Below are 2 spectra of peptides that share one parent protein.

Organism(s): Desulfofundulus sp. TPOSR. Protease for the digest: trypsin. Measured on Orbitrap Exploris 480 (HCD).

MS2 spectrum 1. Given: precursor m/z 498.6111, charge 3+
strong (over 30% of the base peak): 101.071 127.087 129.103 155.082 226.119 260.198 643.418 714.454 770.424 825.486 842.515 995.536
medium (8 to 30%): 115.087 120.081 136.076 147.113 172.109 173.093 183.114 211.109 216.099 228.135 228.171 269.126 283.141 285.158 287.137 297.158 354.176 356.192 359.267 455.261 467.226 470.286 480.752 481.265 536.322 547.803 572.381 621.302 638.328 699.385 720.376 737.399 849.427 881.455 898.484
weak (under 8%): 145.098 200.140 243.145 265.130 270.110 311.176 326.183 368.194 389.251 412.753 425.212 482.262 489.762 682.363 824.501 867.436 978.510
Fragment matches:
147.113 y(1)+ +K
389.251 y(3)+ +NK
536.322 y(4)+ +F
699.385 y(5)+ +Y
770.424 y(6)+ +A
898.484 y(7)+ +Q
995.536 y(8)+ +P
547.803 y(9)++ +V
228.135 b(2)+ +LN
129.103 y(1)-H2O+
682.363 y(5)-NH3+
881.455 y(7)-NH3+
978.510 y(8)-NH3+
489.762 y(8)-NH3++
211.109 b(2)-NH3+
311.176 b(3)-H2O+
482.262 b(5)-NH3+
200.140 a(2)+
269.126 internal-NTA-H2O
287.137 internal-NTA
297.158 internal-PQA
101.071 imm. Q
120.081 imm. F
136.076 imm. Y
Call: LNTAVPQAYFNKK
Estimated confidence: firm
Likely interfering peptide: GPQAANVVKL [z=2] - b(2)+ 155.082, y(2)+ 260.198, b(3)+ 283.141, b(4)+ 354.176, y(3)+ 359.267, y(5)+ 572.381, b(7)+ 638.328, y(6)+ 643.418, y(7)+ 714.454, b(8)+ 737.399, y(8)+ 842.515

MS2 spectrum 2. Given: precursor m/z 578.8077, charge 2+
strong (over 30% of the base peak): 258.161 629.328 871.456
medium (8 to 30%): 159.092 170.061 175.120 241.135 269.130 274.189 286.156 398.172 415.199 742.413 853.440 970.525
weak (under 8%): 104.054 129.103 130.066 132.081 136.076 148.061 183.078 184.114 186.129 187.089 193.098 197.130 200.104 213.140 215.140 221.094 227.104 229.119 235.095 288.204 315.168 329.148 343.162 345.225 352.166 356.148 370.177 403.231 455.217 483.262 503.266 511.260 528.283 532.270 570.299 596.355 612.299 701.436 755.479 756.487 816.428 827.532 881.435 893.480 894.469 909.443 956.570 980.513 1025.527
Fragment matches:
175.120 y(1)+ +R
274.189 y(2)+ +V
403.231 y(3)+ +E
532.270 y(4)+ +E
629.328 y(5)+ +P
315.168 y(5)++
742.413 y(6)+ +I
871.456 y(7)+ +E
970.525 y(8)+ +V
286.156 b(2)+ +WV
415.199 b(3)+ +E
528.283 b(4)+ +I
612.299 y(5)-NH3+
853.440 y(7)-H2O+
258.161 a(2)+
227.104 internal-PE
229.119 internal-VE
356.148 internal-PEE
455.217 internal-PEEV
159.092 imm. W
Call: WVEIPEEVR
Estimated confidence: firm

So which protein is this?
Tryptophan synthase beta chain (trpB, A0A1M6HEH4, Desulfofundulus thermosubterraneus).

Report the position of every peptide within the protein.
WVEIPEEVR (63-71), LNTAVPQAYFNKK (113-125).

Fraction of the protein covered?
Out of 454 residues, 22; that is 5%.